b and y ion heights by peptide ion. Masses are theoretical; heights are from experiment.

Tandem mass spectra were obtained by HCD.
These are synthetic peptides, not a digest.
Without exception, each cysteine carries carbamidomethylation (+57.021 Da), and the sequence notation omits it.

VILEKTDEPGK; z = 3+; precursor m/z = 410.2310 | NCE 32
147.113	17	y1
204.134	21	y2
213.160	20	b2
301.187	100	y3
387.703	24	y7^2
430.230	15	y4
452.225	11	y8^2
508.767	33	y9^2
545.257	14	y5
565.309	9	y10^2
646.304	53	y6
774.399	47	y7
903.442	24	y8
1016.526	4	y9

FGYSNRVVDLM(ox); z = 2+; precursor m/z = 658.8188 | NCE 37
166.053	100	y1
205.097	13	b2
279.137	24	y2
363.172	2	b6^2
368.160	3	b3
394.164	3	y3
519.754	2	b9^2
725.337	26	b6
748.402	4	y6
824.405	12	b7
862.445	5	y7
923.473	12	b8
949.477	14	y8
1038.500	88	b9
1112.541	4	y9
1151.584	7	b10
1169.562	7	y10

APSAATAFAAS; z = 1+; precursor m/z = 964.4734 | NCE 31
169.097	100	b2
256.129	26	b3
327.166	64	b4
398.203	72	b5
499.251	54	b6
570.288	74	b7
717.357	85	b8
788.394	79	b9

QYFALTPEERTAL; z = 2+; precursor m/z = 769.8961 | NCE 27
292.129	23	b2
408.217	4	y7^2
439.198	18	b3
458.740	2	y8^2
460.288	3	y4
510.235	10	b4
589.330	7	y5
623.319	6	b5
704.349	2	b12^2
718.373	2	y6
724.366	4	b6
815.426	100	y7
916.473	62	y8
1029.557	29	y9
1100.595	28	y10
1247.663	33	y11